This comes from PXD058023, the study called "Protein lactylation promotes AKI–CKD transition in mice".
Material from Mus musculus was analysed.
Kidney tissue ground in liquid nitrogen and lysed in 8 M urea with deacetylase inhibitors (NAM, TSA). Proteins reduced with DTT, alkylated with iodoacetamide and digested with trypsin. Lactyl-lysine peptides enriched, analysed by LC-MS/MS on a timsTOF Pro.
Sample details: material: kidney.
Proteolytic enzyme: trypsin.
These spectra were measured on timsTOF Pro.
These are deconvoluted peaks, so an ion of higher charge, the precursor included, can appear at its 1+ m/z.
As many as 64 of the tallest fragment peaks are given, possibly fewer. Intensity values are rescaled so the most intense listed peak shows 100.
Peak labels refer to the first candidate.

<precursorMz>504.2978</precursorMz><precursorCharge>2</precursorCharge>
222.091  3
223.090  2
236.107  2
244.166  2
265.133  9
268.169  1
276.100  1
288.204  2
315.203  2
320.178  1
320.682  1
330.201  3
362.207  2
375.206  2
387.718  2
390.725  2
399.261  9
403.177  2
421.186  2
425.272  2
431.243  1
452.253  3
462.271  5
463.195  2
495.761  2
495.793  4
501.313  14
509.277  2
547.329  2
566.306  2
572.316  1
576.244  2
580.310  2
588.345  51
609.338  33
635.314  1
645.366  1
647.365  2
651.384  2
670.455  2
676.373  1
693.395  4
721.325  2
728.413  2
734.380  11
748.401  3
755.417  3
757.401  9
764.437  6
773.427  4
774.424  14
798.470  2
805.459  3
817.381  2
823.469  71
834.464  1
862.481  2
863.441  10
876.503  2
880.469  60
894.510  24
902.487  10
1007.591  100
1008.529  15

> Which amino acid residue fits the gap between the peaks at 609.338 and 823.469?
The residue matching the gap of 214.131 is lysine (K) with hydroxyisobutyrylation, residue mass 214.132.

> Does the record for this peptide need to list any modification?
Yes. The peptide carries the following: hydroxyisobutyrylation on K3.

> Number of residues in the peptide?
It contains 8 residues.

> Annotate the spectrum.
y2 = 244.17, y3 = 315.20, b3 = 399.26, b7^2 = 431.24, y4 = 462.27, prec-NH3^2 = 495.79, internal-K[hydroxyisobutyryl]FF = 509.28, internal-AK[hydroxyisobutyryl]FF = 580.31, y5 = 609.34, b5-NH3 = 676.37, b5 = 693.40, b6 = 764.44, y6 = 823.47, y7 = 894.51, prec = 1007.59

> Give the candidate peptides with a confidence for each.
LAK[hydroxyisobutyryl]FFAPK 90%

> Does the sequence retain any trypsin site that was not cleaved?
Zero missed sites.

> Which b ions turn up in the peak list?
b3, b5, b6 and b7.

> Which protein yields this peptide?
Ras GTPase-activating-like protein IQGAP2 (Iqgap2, Q3UQ44), residues 78 to 85.